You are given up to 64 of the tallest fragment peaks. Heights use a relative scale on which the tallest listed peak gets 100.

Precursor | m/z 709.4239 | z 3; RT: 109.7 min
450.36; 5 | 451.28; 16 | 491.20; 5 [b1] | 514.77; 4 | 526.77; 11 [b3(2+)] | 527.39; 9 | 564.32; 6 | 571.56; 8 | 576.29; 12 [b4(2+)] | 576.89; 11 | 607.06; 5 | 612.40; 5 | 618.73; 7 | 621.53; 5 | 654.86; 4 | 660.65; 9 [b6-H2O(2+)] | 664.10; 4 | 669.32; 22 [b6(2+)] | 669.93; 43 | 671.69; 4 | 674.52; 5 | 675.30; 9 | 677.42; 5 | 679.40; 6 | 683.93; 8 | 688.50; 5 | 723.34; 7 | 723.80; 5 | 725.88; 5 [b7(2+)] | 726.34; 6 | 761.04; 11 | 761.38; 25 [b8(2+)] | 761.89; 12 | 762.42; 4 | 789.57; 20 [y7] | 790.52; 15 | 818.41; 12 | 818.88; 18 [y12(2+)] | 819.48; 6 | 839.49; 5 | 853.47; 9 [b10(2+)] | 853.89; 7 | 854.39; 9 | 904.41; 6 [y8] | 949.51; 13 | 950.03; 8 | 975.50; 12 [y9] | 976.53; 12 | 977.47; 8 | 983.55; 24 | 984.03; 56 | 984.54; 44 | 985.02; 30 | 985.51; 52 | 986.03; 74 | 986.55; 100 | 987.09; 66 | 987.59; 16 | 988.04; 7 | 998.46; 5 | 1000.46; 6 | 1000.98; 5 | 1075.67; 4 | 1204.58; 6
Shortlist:
1) (+304.21)-WK(+304.21)EVADLALAFVR (90%)
Mods: a TMTpro tag on the N-terminus and a TMTpro tag on K2 | Monoisotopic mass: 2125.2545 Da | Precursor error: -2.2 ppm | Explained intensity: 16% | Backbone bonds with an ion: 8 of 12 | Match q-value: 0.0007 | From protein: AB hydrolase-1 domain-containing protein (KY5_7690c, A0A291QMC4) | Observed mass: 2125.250 Da | Residues whose order the peaks leave open: K2-E3, L9-A10, F11-R13

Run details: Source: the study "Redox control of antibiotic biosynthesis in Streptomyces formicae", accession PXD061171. The analysed material came from Streptomyces formicae. Conditions of this sample: material: whole-cell biomass; medium: SFM agar; time: 5 days growth. Protein digestion was performed with trypsin. Mass spectrometer Orbitrap Eclipse, fragmentation CID. Fragment tolerance: 0.5 m/z.